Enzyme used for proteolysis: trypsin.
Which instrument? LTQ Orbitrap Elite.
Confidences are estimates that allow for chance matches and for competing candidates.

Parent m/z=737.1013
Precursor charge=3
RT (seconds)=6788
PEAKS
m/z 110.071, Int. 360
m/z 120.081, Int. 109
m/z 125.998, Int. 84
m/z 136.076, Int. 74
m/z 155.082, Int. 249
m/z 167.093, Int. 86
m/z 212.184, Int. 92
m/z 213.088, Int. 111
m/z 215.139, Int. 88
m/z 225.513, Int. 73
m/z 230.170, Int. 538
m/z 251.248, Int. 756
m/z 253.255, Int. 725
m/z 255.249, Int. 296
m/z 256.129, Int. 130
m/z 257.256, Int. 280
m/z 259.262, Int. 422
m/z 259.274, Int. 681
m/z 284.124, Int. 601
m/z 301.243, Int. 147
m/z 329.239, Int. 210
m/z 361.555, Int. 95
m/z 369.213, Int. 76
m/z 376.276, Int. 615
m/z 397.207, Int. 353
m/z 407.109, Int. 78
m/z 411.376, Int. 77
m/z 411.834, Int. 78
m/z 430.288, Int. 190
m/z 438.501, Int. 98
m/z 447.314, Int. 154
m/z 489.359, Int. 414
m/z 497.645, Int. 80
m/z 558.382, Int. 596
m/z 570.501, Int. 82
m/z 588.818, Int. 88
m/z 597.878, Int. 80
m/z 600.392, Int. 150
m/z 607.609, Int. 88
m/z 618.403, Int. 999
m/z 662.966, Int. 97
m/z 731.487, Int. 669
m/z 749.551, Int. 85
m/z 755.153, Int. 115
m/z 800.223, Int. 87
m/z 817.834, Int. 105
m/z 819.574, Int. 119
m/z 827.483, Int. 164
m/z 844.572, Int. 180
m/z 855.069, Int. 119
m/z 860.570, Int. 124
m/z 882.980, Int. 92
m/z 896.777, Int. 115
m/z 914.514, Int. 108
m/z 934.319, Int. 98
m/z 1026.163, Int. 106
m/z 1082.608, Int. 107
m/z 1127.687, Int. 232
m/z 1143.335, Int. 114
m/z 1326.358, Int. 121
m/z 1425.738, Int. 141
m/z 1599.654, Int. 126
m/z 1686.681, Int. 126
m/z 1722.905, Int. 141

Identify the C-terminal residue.
Lysine, i.e. K.

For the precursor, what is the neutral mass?
Computed: 2208.282 Da. Method: (m/z − 1.00728) × 3.

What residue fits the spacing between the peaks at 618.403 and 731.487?
Gap: 113.084 | Match: leucine or isoleucine (L/I) | Residue mass: 113.084

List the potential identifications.
1. VTK[+229.1629]PDGSPAPGELIEIK[+229.1629]: confident

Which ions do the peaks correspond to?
{"intact tag": 230.170, "int(SPA)": 256.129, "int(PGE)": 284.124, "y1": 376.276, "int(PGEL)": 397.207, "y2": 489.359, "b3": 558.382, "y3-H2O": 600.392, "y3": 618.403, "y4": 731.487, "b6": 827.483, "y5": 844.572, "b7": 914.514, "b9": 1082.608, "y8": 1127.687}